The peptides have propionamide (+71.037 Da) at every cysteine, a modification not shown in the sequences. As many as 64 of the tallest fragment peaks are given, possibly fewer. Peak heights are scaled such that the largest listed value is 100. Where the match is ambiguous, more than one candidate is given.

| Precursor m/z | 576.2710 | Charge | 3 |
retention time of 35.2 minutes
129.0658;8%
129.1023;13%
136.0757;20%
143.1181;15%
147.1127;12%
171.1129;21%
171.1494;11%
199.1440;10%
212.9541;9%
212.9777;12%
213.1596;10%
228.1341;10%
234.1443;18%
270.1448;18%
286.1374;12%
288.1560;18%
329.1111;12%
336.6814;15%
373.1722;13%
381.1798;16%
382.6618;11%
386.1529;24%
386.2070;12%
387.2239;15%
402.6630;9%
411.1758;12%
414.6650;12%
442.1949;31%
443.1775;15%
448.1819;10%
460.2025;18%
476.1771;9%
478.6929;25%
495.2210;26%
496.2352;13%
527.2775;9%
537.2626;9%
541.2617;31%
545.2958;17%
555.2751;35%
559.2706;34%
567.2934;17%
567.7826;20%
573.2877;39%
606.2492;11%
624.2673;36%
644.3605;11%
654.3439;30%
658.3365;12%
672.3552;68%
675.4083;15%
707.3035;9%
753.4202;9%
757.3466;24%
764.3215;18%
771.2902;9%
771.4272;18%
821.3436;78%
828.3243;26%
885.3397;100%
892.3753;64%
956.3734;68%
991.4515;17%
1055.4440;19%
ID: IGDSSIVVAGGM[Oxidation]ENM[Oxidation]SK [0.99]
Calculated mass: 1725.7913 Da; Error: -0.1 ppm; Matched intensity: 78%; Measured neutral mass: 1725.791 Da
Interpreted peaks:
mz,ion
885.3397,y8+
821.3436,y8-CH4SO+
956.3734,y9+
672.3552,b7+
892.3753,y9-CH4SO+
573.2877,b6+
624.2673,y5+
555.2751,b6-H2O+
442.1949,b5-H2O+
654.3439,b7-H2O+
828.3243,y7+
495.2210,y4+
478.6929,y9++
386.1529,y6++
171.1129,b2+
1055.4440,y10+
771.4272,b8+
288.1560,internal-SSI
270.1448,internal-SSI-H2O
460.2025,b5+
764.3215,y7-CH4SO+
234.1443,y2+
991.4515,y10-CH4SO+
545.2958,a6+
381.1798,y3+
443.1775,y8++
387.2239,internal-SSIV
143.1181,a2+
129.1023,y1-H2O+
373.1722,b4+
286.1374,b3+
411.1758,y8-CH4SO++
147.1127,y1+
414.6650,y7++
171.1494,internal-VV-CO
644.3605,a7+
606.2492,y5-H2O+
228.1341,internal-VAG
213.1596,internal-IV
199.1440,internal-VV
771.2902,y6+
753.4202,b8-H2O+
707.3035,y6-CH4SO+
129.0658,internal-AG

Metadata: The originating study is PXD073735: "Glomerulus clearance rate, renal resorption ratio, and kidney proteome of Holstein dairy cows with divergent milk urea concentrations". Sample from Bos taurus. Conditions of this sample: strain: German Holstein; material: kidney cortex and medulla; medium: total mixed ration, 15% crude protein. Proteolysis: trypsin. The peptides were measured on Q Exactive HF.